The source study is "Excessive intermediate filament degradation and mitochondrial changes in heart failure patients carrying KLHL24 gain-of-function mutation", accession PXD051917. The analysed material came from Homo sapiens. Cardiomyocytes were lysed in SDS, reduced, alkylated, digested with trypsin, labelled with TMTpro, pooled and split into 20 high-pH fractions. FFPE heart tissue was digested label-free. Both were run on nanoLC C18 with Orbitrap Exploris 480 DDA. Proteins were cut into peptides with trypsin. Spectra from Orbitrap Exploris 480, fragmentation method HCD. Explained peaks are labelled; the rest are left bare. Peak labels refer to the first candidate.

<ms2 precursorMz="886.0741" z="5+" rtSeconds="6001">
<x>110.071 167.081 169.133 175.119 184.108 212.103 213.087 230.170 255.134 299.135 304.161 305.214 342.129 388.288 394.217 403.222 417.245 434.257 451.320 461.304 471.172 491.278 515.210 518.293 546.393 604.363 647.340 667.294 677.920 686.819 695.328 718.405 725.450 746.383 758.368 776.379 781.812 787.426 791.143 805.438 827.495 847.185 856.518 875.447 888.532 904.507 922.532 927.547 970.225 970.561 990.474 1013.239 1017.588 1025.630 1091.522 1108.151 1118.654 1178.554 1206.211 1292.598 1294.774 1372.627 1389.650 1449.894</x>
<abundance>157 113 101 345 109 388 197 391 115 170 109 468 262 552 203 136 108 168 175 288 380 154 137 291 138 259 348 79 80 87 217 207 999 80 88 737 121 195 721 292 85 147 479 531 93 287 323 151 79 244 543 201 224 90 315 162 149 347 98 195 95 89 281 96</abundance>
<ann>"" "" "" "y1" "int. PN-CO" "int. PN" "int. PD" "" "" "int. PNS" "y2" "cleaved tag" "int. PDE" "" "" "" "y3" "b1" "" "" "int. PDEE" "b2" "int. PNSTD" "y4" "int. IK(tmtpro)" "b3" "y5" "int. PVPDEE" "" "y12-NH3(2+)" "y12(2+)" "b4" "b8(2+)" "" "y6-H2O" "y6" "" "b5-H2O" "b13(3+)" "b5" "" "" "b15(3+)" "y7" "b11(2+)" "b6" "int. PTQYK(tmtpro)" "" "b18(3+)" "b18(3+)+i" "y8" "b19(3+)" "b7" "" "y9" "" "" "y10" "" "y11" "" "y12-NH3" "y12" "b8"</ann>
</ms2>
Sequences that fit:
#1 (tmtpro)-EGLNSVIK(tmtpro)PTQYK(tmtpro)PVPDEEPNSTDVEETLER: 99%
Modifications: a TMTpro tag on the N-terminus, a TMTpro tag on K8 and a TMTpro tag on K13
Formula: C175[13C]21H316N42[15N]6O66
Error: -0.7 ppm
Share of listed intensity explained: 77%
Protein: Tropomodulin-1 (TMOD1, P28289)
Residues: 159-189
Organism: Homo sapiens
Precursor neutral mass: 4425.334 Da
Residues the ladder does not order: P9-Q11, Y12-K13, P14-V15, P16-E18